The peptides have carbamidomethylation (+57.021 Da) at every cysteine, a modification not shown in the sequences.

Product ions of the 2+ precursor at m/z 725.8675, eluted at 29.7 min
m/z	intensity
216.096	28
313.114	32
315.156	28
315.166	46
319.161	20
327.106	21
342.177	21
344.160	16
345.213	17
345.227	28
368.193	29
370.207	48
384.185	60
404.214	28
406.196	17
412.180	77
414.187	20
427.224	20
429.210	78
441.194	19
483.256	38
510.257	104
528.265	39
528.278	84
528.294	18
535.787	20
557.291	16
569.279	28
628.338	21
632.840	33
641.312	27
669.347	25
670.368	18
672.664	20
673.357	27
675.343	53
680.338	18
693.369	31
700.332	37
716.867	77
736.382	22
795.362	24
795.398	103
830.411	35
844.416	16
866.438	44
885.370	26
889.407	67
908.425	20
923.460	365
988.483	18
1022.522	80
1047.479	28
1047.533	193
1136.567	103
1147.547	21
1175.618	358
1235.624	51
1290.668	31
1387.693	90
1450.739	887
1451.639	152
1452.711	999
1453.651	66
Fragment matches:
| m/z | ion |
|---|---|
| 345.227 | y3 |
| 795.398 | y7 |
| 866.438 | y8 |
| 923.460 | y9 |
| 1022.522 | y10 |
| 1136.567 | y11 |
| 1235.624 | y12 |
| 216.096 | b3 |
| 315.166 | b4 |
| 429.210 | b5 |
| 528.278 | b6 |
| 412.180 | b5-NH3 |
| 716.867 | prec-H2O++ |
| 342.177 | int AGVN |
| 370.207 | int GVNV |
Possible identities: {"SAGVNVGATYADAVR": "confident, 99%"}
Chemical formula: C61H99N19O22 | Theoretical neutral mass: 1449.7212 Da | Matched intensity: 24% | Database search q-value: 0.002 | Source protein: TadG/vWA-family protein CpaL (cpaL, A0A0H3C404) | Position in protein: 203-217 | Precursor neutral mass: 1449.720 Da | Peptide ends: one end was not made by the enzyme | Order not fixed by the main ion series: S1-G3, T9-D12, A13-R15

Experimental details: The biological source of the sample is Caulobacter vibrioides NA1000. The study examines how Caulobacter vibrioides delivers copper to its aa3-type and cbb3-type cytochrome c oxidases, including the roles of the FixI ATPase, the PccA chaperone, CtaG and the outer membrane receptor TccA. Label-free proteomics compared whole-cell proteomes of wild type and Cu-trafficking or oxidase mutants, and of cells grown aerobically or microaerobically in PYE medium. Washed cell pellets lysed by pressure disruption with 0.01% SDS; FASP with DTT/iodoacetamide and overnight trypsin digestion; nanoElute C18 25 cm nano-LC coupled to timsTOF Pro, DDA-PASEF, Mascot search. Sample details: strain: NA1000; material: whole cells. The protease here was trypsin. Mass spectrometer used: timsTOF Pro.